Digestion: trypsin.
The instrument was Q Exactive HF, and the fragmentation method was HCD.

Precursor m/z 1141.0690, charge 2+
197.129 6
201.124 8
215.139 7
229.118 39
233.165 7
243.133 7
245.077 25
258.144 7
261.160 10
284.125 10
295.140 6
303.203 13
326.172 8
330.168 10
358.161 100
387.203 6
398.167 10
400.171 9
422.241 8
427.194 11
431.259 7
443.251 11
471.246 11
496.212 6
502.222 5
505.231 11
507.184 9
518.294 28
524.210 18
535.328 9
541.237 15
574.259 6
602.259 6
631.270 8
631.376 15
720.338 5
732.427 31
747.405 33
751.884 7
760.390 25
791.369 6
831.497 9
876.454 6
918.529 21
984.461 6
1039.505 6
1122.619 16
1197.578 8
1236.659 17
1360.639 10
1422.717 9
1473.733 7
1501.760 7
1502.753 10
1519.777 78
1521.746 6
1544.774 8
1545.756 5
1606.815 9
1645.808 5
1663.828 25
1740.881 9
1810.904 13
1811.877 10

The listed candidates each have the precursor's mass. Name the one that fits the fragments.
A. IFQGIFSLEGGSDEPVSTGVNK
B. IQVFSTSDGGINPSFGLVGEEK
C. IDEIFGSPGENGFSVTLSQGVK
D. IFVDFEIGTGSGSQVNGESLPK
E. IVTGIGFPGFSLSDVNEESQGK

IDEIFGSPGENGFSVTLSQGVK, listed as C. The b and y ions that match come to 2 for A, 0 for B, 18 for C, 1 for D and 3 for E.

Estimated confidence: 99%
Fragment ions: 303.203 [y3], 431.259 [y4], 518.294 [y5], 631.376 [y6], 732.427 [y7], 831.497 [y8], 918.529 [y9], 1122.619 [y11], 1236.659 [y12], 1422.717 [y14], 1519.777 [y15], 760.390 [y15 2+], 1606.815 [y16], 1663.828 [y17], 1810.904 [y18], 229.118 [b2], 358.161 [b3], 471.246 [b4], 1501.760 [y15-H2O], 1502.753 [y15-NH3], 751.884 [y15-NH3 2+], 1645.808 [y17-H2O], 201.124 [a2], 330.168 [a3], 443.251 [a4], 197.129 [int. TL-H2O], 215.139 [int. TL], 233.165 [int. IF-CO], 243.133 [int. EI], 245.077 [int. DE], 261.160 [int. IF], 284.125 [int. PGE], 398.167 [int. PGEN], 505.231 [int. DEIF], 602.259 [int. PGENGF]